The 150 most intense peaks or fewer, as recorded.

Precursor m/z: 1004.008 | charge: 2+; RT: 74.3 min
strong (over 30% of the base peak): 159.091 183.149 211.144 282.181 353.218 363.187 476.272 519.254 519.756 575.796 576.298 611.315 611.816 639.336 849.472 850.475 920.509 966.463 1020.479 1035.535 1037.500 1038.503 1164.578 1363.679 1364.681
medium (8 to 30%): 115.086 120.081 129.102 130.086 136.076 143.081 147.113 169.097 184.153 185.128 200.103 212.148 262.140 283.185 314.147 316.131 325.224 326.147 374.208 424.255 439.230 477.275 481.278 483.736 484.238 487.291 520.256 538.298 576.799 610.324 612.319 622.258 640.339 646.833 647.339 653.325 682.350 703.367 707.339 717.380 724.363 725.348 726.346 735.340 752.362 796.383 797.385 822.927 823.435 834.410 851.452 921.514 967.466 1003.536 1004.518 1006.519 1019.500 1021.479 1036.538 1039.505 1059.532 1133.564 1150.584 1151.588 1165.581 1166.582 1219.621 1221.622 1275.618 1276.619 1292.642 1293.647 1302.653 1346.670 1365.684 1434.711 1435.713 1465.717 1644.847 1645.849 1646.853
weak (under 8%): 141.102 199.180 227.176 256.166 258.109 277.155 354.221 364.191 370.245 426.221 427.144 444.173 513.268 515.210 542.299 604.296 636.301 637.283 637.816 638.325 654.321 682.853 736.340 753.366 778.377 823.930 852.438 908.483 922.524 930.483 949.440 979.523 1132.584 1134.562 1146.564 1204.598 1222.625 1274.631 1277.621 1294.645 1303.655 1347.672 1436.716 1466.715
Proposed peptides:
1. LLWEYGSVENVLDNIDK 0.90
Chemical formula: C91H139N21O30
Matched intensity: 8%
Bonds covered: 9 of 16
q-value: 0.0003
Precursor neutral mass: 2006.001 Da
Order taken from the database: W3-E4, G6-V8, N10-V11, D13-I15
Annotation: 147.113 y1, 262.140 y2, 604.296 y5, 717.380 y6, 930.483 y8, 1059.532 y9, 1302.653 y12, 1465.717 y13, 227.176 b2, 542.299 b4, 129.102 y1-H2O, 130.086 y1-NH3, 724.363 y13-H2O++, 199.180 a2, 136.076 imm Y, 159.091 imm W, 1303.655 y12 isotope, 1466.715 y13 isotope

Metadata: For digestion, trypsin was used. Instrument and fragmentation method: Orbitrap Exploris 480, HCD.